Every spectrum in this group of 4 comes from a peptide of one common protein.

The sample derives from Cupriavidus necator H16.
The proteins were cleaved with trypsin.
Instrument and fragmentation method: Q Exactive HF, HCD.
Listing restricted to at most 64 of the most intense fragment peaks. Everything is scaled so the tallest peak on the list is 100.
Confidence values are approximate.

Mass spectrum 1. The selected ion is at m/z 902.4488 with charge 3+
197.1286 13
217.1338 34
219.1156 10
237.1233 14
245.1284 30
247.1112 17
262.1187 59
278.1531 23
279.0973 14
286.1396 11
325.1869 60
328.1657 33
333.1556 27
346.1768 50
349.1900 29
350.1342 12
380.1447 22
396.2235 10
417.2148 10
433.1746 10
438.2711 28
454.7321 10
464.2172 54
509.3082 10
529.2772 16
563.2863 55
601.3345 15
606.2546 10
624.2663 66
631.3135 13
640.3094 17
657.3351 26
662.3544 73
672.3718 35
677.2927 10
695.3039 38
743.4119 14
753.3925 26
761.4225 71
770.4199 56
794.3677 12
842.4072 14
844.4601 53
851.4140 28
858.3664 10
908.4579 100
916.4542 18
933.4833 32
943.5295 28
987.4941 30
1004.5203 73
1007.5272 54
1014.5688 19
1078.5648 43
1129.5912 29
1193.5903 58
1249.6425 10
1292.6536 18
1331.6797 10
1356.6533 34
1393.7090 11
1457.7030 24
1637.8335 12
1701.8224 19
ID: FNAPVQIYAPFTYDAVM(ox)VVVDAMK (confidence 99%)
What each peak is: 197.13 [int PV] | 217.13 [int PF-CO] | 219.12 [int VM(ox)-CO] | 245.13 [int PF] | 247.11 [int VM(ox)] | 262.12 [b2] | 278.15 [y2] | 279.10 [int YD] | 286.14 [int DAV] | 325.19 [int PVQ] | 328.17 [int PFT-H2O] | 333.16 [b3] | 346.18 [int PFT] | 349.19 [y3] | 350.13 [int YDA] | 380.14 [int TYD] | 396.22 [int APVQ] | 417.21 [int APFT] | 433.17 [int DAVM(ox)] | 438.27 [int PVQI] | 454.73 [y8(2+)] | 464.22 [y4] | 529.28 [b5] | 563.29 [y5] | 601.33 [int PVQIY] | 624.27 [int PFTYD] | 640.31 [b6-NH3] | 657.34 [b6] | 662.35 [y6] | 672.37 [int PVQIYA] | 695.30 [int PFTYDA] | 743.41 [y7-H2O] | 753.39 [b7-NH3] | 761.42 [y7] | 770.42 [b7] | 794.37 [y14-NH3(2+)] | 842.41 [y15-H2O(2+)] | 844.46 [y8-CH4SO] | 851.41 [y15(2+)] | 908.46 [y8] | 916.45 [b8-NH3] | 933.48 [b8] | 943.53 [y9-CH4SO] | 987.49 [b9-NH3] | 1004.52 [b9] | 1007.53 [y9] | 1014.57 [y10-CH4SO] | 1078.56 [y10] | 1129.59 [y11-CH4SO] | 1193.59 [y11] | 1292.65 [y12-CH4SO] | 1331.68 [b12-H2O] | 1356.65 [y12] | 1393.71 [y13-CH4SO] | 1457.70 [y13] | 1637.83 [y15-CH4SO] | 1701.82 [y15]

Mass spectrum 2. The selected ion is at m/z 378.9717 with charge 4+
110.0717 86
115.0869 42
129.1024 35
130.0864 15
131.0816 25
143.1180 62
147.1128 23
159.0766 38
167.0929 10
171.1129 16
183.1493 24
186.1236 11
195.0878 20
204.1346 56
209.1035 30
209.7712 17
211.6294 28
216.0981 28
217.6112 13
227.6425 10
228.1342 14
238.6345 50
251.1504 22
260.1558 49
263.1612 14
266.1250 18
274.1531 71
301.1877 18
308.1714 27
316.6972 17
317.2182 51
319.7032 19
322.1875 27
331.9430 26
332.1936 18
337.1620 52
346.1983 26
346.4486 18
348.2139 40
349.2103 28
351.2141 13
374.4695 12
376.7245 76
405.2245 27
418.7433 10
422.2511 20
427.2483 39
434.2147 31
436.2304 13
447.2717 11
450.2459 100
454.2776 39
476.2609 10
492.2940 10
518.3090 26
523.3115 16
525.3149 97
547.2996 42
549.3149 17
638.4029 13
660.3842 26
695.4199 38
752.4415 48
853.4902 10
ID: IGHAAPLTGGIAHLGK (confidence 99%)
What each peak is: 110.07 [immonium H] | 129.10 [y1-H2O] | 130.09 [y1-NH3] | 131.08 [int TG-CO] | 143.12 [a2] | 147.11 [y1] | 159.08 [int TG] | 167.09 [int GH-CO] | 171.11 [b2] | 186.12 [y2-H2O] | 195.09 [int GH] | 204.13 [y2] | 209.10 [int HA] | 216.10 [int TGG] | 227.64 [y4(2+)] | 228.13 [int GGI] | 251.15 [int HL] | 263.16 [y5(2+)] | 266.13 [int GHA] | 274.15 [b6(2+)] | 308.17 [b3] | 317.22 [y3] | 319.70 [y6(2+)] | 322.19 [int IAH] | 337.16 [int GHAA] | 348.21 [y7(2+)] | 374.47 [p-H2O(4+)] | 376.72 [y8(2+)] | 422.25 [a5] | 427.25 [y9(2+)] | 450.25 [b5] | 454.28 [y4] | 523.31 [y11-H2O(2+)] | 525.31 [y5] | 547.30 [b6] | 638.40 [y6] | 660.38 [b7] | 695.42 [y7] | 752.44 [y8] | 853.49 [y9]

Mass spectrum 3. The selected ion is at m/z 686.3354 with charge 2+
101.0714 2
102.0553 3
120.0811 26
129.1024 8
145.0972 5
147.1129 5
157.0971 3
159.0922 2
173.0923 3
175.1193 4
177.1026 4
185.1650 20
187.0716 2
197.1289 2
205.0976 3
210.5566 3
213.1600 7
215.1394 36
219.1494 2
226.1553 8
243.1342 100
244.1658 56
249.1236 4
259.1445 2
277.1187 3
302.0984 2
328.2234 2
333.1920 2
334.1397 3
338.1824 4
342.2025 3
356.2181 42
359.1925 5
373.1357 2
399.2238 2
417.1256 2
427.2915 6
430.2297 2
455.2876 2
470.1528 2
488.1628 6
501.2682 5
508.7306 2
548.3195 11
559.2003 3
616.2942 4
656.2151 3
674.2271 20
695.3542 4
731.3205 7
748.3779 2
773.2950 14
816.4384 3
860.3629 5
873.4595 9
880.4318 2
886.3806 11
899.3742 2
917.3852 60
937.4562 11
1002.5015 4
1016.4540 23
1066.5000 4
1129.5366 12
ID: LELVGEDDAADPK (confidence 99%)
What each peak is: 102.06 [immonium E] | 129.10 [y1-H2O] | 147.11 [y1] | 157.10 [int VG] | 185.17 [int LV-CO] | 187.07 [int GE] | 213.16 [int LV] | 215.14 [a2] | 226.16 [y2-H2O] | 243.13 [b2] | 244.17 [y2] | 302.10 [int GED] | 328.22 [a3] | 342.20 [int ELV] | 356.22 [b3] | 359.19 [y3] | 373.14 [int DDAA] | 399.22 [int ELVG] | 417.13 [int GEDD] | 427.29 [a4] | 430.23 [y4] | 455.29 [b4] | 501.27 [y5] | 508.73 [y10(2+)] | 616.29 [y6] | 731.32 [y7] | 860.36 [y8] | 899.37 [y9-H2O] | 917.39 [y9] | 1016.45 [y10] | 1129.54 [y11]

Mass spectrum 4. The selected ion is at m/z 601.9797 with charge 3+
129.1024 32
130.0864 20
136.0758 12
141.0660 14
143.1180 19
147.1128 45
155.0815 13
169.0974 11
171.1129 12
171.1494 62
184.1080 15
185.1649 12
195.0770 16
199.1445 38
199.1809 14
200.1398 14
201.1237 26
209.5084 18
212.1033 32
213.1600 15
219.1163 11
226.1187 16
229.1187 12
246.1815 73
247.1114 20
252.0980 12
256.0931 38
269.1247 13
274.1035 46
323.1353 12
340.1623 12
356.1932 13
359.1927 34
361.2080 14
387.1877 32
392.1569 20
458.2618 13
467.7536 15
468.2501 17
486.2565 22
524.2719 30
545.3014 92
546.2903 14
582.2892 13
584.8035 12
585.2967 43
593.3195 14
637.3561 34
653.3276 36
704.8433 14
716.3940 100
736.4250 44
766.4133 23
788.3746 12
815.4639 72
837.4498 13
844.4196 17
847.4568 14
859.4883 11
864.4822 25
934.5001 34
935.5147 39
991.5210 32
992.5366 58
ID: VVATDAQQGPALANYASK (confidence 99%)
What each peak is: 129.10 [y1-H2O] | 130.09 [y1-NH3] | 136.08 [immonium Y] | 147.11 [y1] | 171.15 [a2] | 199.14 [b2] | 226.12 [int GPA] | 387.19 [int VATD] | 458.26 [a5] | 467.75 [y9(2+)] | 468.25 [y4] | 486.26 [b5] | 582.29 [y5] | 653.33 [y6] | 766.41 [y7] | 837.45 [y8] | 844.42 [y17-NH3(2+)] | 934.50 [y9] | 991.52 [y10]

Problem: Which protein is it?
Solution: ABC-type transporter, periplasmic component: HAAT family (livK2, Q0K7B6).

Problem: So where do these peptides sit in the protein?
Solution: IGHAAPLTGGIAHLGK (52-67), LELVGEDDAADPK (94-106), VVATDAQQGPALANYASK (167-184), FNAPVQIYAPFTYDAVMVVVDAMK (320-343).

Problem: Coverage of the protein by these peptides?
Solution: The peptides include 71 of the 400 residues of the protein (18%).